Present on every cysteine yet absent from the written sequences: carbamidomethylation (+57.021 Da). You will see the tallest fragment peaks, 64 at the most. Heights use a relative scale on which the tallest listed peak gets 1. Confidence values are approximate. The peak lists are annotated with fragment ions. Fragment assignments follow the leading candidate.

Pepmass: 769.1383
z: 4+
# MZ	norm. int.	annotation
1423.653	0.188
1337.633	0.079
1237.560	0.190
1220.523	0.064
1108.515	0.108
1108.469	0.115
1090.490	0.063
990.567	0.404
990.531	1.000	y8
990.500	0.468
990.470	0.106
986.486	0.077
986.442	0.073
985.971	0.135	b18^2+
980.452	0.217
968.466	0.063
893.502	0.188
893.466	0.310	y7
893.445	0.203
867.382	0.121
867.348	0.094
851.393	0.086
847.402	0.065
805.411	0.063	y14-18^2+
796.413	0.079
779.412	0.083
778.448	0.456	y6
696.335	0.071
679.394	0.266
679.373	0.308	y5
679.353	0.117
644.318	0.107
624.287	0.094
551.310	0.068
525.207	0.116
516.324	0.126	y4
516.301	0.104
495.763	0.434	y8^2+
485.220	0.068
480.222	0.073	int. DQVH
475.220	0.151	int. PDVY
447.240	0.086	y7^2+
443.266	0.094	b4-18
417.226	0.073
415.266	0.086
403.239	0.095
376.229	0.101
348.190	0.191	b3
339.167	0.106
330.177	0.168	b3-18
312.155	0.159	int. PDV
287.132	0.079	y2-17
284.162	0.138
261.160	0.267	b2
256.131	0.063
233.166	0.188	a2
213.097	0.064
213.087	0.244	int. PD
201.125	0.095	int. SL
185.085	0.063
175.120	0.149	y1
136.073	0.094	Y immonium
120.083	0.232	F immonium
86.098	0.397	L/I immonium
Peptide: LFSLSSVEQLDQVHGSNEIPDVYIVER
Assignment confidence: 0.90
PTMs: none; Elemental formula: C136H213N35O46; Mass error: -5.3 ppm; Share of listed intensity explained: 53%; Bonds covered: 9 of 26; Protein match: WD repeat domain phosphoinositide-interacting protein 1 (WIPI1, Q5MNZ9); Precursor neutral mass: 3072.524 Da; Residues the ladder does not order: L1-F2, L4-E18, I24-E26

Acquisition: Origin (species): Homo sapiens. Digestion was done with trypsin. The instrument used was TripleTOF 5600.